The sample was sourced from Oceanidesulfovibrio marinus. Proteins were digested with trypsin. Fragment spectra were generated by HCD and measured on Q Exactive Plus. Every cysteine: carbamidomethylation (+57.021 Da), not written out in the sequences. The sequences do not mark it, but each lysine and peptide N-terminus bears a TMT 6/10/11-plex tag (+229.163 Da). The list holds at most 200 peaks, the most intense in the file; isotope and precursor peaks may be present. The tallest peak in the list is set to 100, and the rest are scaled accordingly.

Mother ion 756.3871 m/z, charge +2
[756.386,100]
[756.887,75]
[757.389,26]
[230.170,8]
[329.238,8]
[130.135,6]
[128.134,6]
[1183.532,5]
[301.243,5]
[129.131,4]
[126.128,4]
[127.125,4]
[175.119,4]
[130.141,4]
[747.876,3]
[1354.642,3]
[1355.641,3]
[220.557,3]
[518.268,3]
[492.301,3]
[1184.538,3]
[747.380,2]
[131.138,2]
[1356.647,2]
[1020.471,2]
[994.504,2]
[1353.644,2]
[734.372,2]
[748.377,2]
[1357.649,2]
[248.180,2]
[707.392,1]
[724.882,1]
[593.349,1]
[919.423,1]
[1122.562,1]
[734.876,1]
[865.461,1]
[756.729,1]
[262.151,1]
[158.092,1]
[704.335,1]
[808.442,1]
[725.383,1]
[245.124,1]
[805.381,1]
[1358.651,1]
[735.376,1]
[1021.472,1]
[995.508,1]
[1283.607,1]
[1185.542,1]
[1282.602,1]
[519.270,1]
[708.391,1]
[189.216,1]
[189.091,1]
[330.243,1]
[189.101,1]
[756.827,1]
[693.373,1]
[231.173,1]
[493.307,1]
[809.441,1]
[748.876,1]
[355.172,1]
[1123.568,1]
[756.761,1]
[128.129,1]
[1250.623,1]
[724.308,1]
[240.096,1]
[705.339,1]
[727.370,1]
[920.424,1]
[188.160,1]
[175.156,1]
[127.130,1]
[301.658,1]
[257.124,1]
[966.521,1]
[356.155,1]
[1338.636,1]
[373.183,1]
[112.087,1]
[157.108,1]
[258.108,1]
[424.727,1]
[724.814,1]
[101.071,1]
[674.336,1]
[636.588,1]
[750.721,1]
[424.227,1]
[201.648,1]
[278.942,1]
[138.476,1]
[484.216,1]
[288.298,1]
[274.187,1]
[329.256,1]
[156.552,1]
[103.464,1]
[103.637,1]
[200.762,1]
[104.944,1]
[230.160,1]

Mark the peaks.
  101.071 Imm-Q
  112.087 Imm-R-17
  126.128 reporter ion
  127.125 reporter ion
  127.130 reporter ion
  128.129 reporter ion
  128.134 reporter ion
  129.131 reporter ion
  130.135 reporter ion
  130.141 reporter ion
  131.138 reporter ion
  157.108 y1-18
  158.092 y1-17
  175.119 y1
  230.170 whole tag
  231.173 whole tag M+1
  240.096 int(EQ-18)
  245.124 y2-17
  257.124 int(QQ)
  258.108 int(EQ)
  262.151 y2
  301.243 a1
  329.238 b1
  330.243 b1 M+1
  373.183 y3-17
  492.301 b2
  493.307 b2 M+1
  518.268 y4
  519.270 y4 M+1
  593.349 b3
  704.335 y6
  705.339 y6 M+1
  707.392 b4
  708.391 b4 M+1
  747.380 parent-18(2+)
  747.876 parent-17(2+)
  748.377 parent-17(2+) M+1
  748.876 parent-17(2+) M+2
  756.386 parent(2+)
  805.381 y7
  808.442 b5
  809.441 b5 M+1
  865.461 b6
  919.423 y8
  920.424 y8 M+1
  994.504 b7
  995.508 b7 M+1
  1020.471 y9
  1021.472 y9 M+1
  1122.562 b8
  1123.568 b8 M+1
  1183.532 y10
  1184.538 y10 M+1
  1185.542 y10 M+2
  1250.623 b9

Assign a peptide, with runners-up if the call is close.
  VYTNTGEQQSR - 99%

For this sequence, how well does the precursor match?
Against the calculated m/z of 756.3862, the error is +1.2 ppm.

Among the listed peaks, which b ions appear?
b1, b2, b3, b4, b5, b6, b7, b8 and b9.